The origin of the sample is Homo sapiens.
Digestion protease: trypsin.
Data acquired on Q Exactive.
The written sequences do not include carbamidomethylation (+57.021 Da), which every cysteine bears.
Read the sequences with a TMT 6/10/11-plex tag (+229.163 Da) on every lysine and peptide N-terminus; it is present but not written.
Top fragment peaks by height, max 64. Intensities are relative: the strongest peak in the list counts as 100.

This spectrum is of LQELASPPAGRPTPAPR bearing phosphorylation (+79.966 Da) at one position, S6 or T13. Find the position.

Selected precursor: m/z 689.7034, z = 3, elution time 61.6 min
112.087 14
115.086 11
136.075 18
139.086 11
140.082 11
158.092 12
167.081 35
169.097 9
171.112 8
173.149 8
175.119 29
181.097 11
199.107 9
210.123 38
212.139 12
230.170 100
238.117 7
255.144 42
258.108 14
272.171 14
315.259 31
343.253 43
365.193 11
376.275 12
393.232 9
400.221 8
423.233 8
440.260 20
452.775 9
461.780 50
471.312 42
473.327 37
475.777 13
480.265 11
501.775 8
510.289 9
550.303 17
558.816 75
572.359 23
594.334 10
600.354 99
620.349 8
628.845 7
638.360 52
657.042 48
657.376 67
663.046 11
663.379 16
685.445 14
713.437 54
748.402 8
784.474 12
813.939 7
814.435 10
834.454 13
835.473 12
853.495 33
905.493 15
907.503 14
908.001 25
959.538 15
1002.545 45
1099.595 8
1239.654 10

Localized to S6: LQELAS[Phospho]PPAGRPTPAPR. A fit to y10++ at 510.289, y11++ at 558.816 and y6+ at 638.360 is obtained with S6 and not with T13.

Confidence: confident
Assignments: 230.17 = cleaved tag; 600.35 = b3+; 558.82 = y11++; 657.38 = prec-H3PO4+++ 13C; 713.44 = b4+; 638.36 = y6+; 657.04 = prec-H3PO4+++; 1002.55 = y10-NH3+; 343.25 = b1+; 471.31 = b2+; 255.14 = y2-NH3+; 853.50 = b6-H3PO4+; 315.26 = a1+; 175.12 = y1+; 572.36 = a3+; 440.26 = y4+; 550.30 = y11-NH3++; 905.49 = y9-NH3+; 258.11 = int. QE; 272.17 = y2+; 685.45 = a4+; 112.09 = imm(R-NH3); 834.45 = y8-NH3+; 784.47 = b5+; 158.09 = y1-NH3+; 181.10 = int. PT-H2O; 814.44 = y16-H3PO4++ 13C; 510.29 = y10++; 199.11 = int. PT; 169.10 = int. PA; 620.35 = y6-H2O+; 501.78 = y10-NH3++; 171.11 = int. PT-CO; 423.23 = y4-NH3+; 1099.60 = y11-NH3+; 813.94 = y16-H3PO4++; 628.85 = y13-H3PO4++